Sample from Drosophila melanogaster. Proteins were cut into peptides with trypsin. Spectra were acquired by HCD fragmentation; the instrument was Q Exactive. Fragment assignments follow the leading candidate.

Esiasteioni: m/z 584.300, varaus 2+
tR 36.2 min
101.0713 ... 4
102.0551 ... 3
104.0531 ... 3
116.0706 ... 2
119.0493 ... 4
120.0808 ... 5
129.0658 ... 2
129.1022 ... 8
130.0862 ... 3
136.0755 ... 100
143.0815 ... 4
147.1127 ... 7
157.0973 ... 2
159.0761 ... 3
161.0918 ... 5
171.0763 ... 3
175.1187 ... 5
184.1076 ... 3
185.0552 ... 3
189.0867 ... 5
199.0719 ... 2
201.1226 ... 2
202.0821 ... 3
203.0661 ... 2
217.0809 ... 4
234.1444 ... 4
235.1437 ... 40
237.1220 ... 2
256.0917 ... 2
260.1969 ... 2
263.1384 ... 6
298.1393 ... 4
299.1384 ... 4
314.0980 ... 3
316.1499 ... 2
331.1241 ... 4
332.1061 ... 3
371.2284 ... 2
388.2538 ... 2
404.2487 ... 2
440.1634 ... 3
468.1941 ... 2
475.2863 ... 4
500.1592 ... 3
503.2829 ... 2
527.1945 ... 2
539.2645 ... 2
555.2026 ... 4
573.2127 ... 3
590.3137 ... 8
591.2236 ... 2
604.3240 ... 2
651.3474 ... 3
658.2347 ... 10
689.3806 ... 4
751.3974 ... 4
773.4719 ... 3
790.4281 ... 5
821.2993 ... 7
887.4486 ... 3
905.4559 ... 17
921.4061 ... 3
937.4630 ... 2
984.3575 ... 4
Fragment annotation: 147.11 y1 +K, 260.20 y2 +I, 388.25 y3 +Q, 503.28 y4 +D, 590.31 y5 +S, 689.38 y6 +V, 790.43 y7 +T, 905.46 y8 +D, 263.14 b2 +YV, 129.10 y1-H2O, 130.09 y1-NH3, 371.23 y3-NH3, 887.45 y8-H2O, 235.14 a2, 185.06 int. SD-H2O, 189.09 int. DT-CO, 199.07 int. DT-H2O, 201.12 int. TV, 203.07 int. SD, 217.08 int. DT, 298.14 int. VDT-H2O, 316.15 int. VDT, 331.12 int. SDQ, 101.07 Q immonium, 136.08 Y immonium
Possible sequences:
* YVDTVSDQIK	high
Modified residues: none
Elemental formula: C51H82N12O19
Calculated monoisotopic mass: 1166.5819 Da
Matched intensity: 65%
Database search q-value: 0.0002
Precursor neutral mass: 1166.585 Da
Stretches of unproven order: Y1-V2